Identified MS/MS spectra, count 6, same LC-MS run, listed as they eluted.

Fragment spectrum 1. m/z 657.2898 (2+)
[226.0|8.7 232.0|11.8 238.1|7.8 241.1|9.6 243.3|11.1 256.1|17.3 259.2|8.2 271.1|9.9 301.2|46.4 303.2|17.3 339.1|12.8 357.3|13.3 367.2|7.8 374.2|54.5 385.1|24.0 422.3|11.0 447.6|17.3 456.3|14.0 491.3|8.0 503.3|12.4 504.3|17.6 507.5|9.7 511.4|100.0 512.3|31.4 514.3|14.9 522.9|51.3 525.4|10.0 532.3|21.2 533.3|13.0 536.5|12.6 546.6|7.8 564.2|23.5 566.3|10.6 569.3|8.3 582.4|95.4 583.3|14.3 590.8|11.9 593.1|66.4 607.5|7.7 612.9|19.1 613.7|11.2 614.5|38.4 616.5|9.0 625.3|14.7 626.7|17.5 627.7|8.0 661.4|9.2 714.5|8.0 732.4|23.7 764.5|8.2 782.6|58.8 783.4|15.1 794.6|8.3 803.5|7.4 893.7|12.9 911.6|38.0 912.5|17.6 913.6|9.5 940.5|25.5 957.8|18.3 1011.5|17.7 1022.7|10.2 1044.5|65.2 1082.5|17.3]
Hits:
  (ac)-SGSEEEAAHAAGR (confident, 99%)
Mass error: +0.5 ppm | Intensity explained: 53%
Ion assignments:
  303.2 y3
  374.2 y4
  385.1 b4-H2O
  456.3 y9 2+
  504.3 a5
  511.4 y5
  512.3 y5 isotope
  514.3 b5-H2O
  532.3 b5
  582.4 y6
  583.3 y6 isotope
  593.1 y12 2+
  661.4 b6
  732.4 b7
  764.5 y8-H2O
  782.6 y8
  783.4 y8 isotope
  803.5 b8
  911.6 y9
  912.5 y9 isotope
  940.5 b9
  1011.5 b10
  1082.5 b11

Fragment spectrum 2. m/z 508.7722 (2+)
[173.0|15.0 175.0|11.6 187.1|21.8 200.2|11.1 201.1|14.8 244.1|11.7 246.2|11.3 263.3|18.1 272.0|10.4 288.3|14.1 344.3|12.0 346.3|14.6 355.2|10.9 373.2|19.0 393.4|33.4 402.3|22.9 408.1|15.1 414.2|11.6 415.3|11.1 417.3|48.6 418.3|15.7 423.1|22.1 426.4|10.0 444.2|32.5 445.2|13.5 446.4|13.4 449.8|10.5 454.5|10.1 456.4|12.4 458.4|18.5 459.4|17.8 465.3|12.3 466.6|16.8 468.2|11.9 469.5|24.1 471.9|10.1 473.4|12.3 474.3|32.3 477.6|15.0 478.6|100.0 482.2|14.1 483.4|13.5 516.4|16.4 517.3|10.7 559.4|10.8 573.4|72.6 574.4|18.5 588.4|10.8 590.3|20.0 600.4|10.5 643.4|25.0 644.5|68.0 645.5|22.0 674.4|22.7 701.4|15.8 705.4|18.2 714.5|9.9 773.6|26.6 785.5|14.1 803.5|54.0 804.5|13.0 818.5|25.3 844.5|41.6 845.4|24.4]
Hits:
  TAAEAGVELR (confident, 99%)
Mass error: +0.0 ppm | Intensity explained: 36%
Ion assignments:
  173.0 b2
  244.1 b3
  288.3 y2
  355.2 b4-H2O
  373.2 b4
  417.3 y3
  418.3 y3 isotope
  444.2 b5
  445.2 b5 isotope
  458.4 y9 2+
  516.4 y4
  573.4 y5
  574.4 y5 isotope
  600.4 b7
  644.5 y6
  645.5 y6 isotope
  844.5 y8
  845.4 y8 isotope

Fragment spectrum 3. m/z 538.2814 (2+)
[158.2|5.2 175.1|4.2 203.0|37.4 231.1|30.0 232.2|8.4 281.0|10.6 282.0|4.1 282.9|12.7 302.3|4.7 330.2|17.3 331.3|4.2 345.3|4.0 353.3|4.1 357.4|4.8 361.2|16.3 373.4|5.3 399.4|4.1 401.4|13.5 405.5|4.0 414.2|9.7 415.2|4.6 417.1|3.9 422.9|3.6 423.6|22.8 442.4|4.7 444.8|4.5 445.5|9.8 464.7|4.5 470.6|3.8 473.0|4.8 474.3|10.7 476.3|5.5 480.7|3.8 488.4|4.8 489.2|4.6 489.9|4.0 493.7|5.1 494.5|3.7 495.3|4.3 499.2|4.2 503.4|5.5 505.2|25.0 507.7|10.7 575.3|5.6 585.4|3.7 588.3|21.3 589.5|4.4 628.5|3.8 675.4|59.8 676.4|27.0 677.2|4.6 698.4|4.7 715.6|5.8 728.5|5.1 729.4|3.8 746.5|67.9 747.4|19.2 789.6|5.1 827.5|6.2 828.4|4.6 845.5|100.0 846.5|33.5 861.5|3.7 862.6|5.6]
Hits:
  MVVASNLEGR (confident, 99%)
Mass error: -0.9 ppm | Intensity explained: 68%
Ion assignments:
  158.2 y1-NH3
  175.1 y1
  203.0 a2
  231.1 b2
  302.3 a3
  330.2 b3
  361.2 y3
  401.4 b4
  423.6 y8 2+
  474.3 y4
  488.4 b5
  585.4 b6-NH3
  588.3 y5
  675.4 y6
  676.4 y6 isotope
  698.4 b7-NH3
  715.6 b7
  728.5 y7-H2O
  746.5 y7
  747.4 y7 isotope
  845.5 y8
  846.5 y8 isotope

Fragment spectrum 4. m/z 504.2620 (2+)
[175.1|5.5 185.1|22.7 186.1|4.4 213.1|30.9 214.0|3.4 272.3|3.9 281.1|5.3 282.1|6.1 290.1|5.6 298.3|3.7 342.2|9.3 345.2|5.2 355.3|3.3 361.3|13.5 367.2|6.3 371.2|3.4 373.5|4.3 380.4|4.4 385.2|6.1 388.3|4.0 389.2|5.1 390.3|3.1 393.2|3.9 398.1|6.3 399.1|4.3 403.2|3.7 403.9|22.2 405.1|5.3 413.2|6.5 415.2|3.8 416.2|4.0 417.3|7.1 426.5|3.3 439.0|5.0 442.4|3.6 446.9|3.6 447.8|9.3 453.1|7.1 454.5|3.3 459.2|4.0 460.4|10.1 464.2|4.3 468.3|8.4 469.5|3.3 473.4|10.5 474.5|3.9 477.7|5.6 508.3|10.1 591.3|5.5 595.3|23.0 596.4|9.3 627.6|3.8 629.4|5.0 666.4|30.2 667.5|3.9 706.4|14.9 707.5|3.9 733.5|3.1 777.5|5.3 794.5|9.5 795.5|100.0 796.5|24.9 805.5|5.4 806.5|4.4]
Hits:
  LVEASFADR (confident, 99%)
Mass error: +1.1 ppm | Intensity explained: 55%
Ion assignments:
  175.1 y1
  185.1 a2
  213.1 b2
  272.3 y2-H2O
  290.1 y2
  342.2 b3
  361.3 y3
  413.2 b4
  447.8 y8 2+
  508.3 y4
  595.3 y5
  596.4 y5 isotope
  629.4 b6-H2O
  666.4 y6
  667.5 y6 isotope
  795.5 y7
  796.5 y7 isotope

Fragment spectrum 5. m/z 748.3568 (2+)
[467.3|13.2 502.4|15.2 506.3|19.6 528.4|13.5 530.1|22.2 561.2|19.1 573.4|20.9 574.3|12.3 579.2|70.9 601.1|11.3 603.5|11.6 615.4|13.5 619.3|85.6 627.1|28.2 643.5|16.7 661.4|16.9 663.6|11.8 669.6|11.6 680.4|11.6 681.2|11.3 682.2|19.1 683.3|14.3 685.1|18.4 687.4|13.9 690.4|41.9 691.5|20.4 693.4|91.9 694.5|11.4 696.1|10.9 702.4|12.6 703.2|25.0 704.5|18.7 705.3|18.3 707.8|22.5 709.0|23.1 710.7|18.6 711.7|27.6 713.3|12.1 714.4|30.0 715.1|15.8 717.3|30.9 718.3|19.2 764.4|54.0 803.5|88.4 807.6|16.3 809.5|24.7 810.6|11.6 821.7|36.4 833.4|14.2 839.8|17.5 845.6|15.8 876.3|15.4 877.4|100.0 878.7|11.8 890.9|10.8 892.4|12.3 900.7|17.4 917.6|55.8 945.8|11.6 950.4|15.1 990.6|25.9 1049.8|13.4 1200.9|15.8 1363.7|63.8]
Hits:
  AAEAYLIANPDAYN (confident, 99%)
Mass error: -0.0 ppm | Intensity explained: 45%
Ion assignments:
  506.3 b5
  561.2 y5-H2O
  579.2 y5
  619.3 b6
  693.4 y6
  694.5 y6 isotope
  714.4 b7-H2O
  764.4 y7
  803.5 b8
  877.4 y8
  917.6 b9
  990.6 y9
  1363.7 b13

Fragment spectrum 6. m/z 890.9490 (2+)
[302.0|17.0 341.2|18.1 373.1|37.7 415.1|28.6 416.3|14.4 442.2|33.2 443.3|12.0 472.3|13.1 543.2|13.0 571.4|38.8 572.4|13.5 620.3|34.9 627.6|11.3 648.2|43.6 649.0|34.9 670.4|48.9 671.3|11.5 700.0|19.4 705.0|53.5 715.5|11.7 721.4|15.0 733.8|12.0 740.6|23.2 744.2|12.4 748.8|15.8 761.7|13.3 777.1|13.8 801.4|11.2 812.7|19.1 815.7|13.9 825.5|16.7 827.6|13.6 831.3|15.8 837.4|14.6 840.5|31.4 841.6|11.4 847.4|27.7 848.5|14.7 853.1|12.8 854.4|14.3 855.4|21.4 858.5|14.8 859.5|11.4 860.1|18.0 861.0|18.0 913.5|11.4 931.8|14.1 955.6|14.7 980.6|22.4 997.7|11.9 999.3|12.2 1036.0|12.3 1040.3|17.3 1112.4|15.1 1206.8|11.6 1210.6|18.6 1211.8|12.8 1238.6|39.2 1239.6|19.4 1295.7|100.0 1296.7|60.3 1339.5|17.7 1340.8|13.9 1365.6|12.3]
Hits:
  DWAIGPGEDGLVEPVAR (confident, 99%)
Mass error: +2.4 ppm | Intensity explained: 52%
Ion assignments:
  302.0 b2
  373.1 b3
  442.2 y4
  443.3 y4 isotope
  543.2 b5 or y10 2+
  571.4 y5
  572.4 y5 isotope
  620.3 y12 2+
  648.2 y13 2+
  670.4 y6
  671.3 y6 isotope
  705.0 y14 2+
  740.6 y15 2+
  840.5 y8
  841.6 y8 isotope
  955.6 y9
  1210.6 b12
  1211.8 b12 isotope
  1238.6 y12
  1239.6 y12 isotope
  1295.7 y13
  1296.7 y13 isotope
  1339.5 b13

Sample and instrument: Organisms in this study: Triticum aestivum and [Pennisetum] glaucum subsp. monodii. Comparative physiological and proteomic study of drought stress responses in drought-tolerant and susceptible genotypes of pearl millet (843-22B, ICTP8203) and wheat (White Fife, TRI 5630). Roots, leaves and seeds were collected from well-watered control and drought-stressed plants with four biological replicates per condition to define stay-green and senescence proteome signatures. SDS/phenol protein extraction, SDS-PAGE pre-fractionation, in-gel trypsin digestion; 1 µg peptides on EASY-Spray C18 50 cm column, 90 min gradient, nESI-MS/MS on LTQ Orbitrap Elite, top-20 CID data-dependent acquisition; NSAF label-free quantification. Conditions of this sample: extract: total protein, SDS-PAGE pre-fractionated, in-gel tryptic digest. The protein sample was treated with trypsin for digestion. Which instrument and fragmentation? LTQ Orbitrap Elite and CID. Fragment m/z values are accurate only to about 0.5.